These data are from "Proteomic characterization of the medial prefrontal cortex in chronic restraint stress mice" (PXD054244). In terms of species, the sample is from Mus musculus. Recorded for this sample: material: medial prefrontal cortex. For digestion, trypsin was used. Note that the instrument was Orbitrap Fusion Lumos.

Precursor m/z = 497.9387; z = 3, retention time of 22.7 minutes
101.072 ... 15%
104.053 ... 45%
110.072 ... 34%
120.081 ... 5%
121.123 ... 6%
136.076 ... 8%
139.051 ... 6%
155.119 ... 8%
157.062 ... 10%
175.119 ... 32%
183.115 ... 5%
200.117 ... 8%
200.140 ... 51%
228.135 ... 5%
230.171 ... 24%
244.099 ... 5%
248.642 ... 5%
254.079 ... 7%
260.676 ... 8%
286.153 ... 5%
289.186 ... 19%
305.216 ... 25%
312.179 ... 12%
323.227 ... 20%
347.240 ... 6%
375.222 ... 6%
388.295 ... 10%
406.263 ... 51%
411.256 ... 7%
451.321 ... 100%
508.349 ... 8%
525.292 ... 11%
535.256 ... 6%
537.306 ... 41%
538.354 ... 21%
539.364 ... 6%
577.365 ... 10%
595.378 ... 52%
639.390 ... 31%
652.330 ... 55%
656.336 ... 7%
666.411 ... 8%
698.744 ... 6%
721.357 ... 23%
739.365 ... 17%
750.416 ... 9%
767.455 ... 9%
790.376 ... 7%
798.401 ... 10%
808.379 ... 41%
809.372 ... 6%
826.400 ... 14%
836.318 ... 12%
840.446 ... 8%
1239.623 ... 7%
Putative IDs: {"[TMTpro]-TMDSSAGSK[TMTpro]": 0.99}
Mods: a TMTpro tag on the N-terminus and a TMTpro tag on K9 | Calculated monoisotopic mass: 1490.7896 Da | Precursor error: +3.1 ppm | Explained intensity: 56% | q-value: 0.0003 | Source protein: DnaJ homolog subfamily A member 3, mitochondrial (Dnaja3, Q99M87) | Position in protein: 450-458 | Measured neutral mass: 1490.794 Da | Residues whose order the peaks leave open: none
Fragment assignments: immonium M = 104.053, y2-H2O++ = 260.676, y3-H2O++ = 289.186, cleaved tag = 305.216, b1 = 406.263, y1 = 451.321, y8-NH3++ = 535.256, b2 = 537.306, y2 = 538.354, y3-H2O = 577.365, y3 = 595.378, b3 = 652.330, y4 = 666.411, b4-H2O = 721.357, b4 = 739.365, a5 = 798.401, b5-H2O = 808.379, b5 = 826.400